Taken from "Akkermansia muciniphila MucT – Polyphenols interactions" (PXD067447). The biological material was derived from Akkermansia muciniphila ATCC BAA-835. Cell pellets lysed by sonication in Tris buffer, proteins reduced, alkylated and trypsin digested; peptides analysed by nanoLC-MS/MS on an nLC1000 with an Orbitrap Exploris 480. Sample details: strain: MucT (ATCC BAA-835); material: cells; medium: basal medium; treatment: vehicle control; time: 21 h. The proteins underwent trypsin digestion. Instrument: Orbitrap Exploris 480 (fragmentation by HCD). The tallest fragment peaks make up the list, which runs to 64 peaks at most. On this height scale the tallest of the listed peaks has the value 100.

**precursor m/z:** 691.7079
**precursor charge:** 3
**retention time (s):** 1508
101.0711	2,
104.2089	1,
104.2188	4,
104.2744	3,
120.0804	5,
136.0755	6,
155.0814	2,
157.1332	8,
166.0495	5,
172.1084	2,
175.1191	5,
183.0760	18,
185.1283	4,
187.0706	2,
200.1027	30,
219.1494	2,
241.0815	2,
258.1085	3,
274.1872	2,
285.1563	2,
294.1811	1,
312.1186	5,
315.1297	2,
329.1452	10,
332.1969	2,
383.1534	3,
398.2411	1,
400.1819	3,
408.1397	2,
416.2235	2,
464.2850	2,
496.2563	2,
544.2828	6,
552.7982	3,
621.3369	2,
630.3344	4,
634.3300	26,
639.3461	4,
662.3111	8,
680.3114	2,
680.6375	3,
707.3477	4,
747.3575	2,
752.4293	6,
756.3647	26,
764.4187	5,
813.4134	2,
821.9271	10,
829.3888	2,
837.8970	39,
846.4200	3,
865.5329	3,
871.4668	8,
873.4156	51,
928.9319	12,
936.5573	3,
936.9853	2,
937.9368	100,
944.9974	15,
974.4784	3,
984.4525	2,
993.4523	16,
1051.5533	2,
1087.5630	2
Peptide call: AIFVDNGLLRKNEAEEVR
Chance of being right: 90%
Chemical formula: C90H149N27O29; Error: +0.2 ppm; Intensity explained: 13%; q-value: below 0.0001; Protein: GMP synthase (glutamine-hydrolyzing) (Amuc_0738, B2UQ39); Protein positions: 241-258; Organism: Akkermansia muciniphila; Residues whose order the peaks leave open: A1-I2, N6-E16
Peak assignments: 120.0804 Imm-F; 157.1332 a(2); 175.1191 y(1); 185.1283 b(2); 274.1872 y(2); 332.1969 b(3); 630.3344 y(16) 3+; 764.4187 y(13) 2+; 813.4134 b(8)-NH3; 821.9271 y(14) 2+; 871.4668 y(15) 2+; 944.9974 y(16) 2+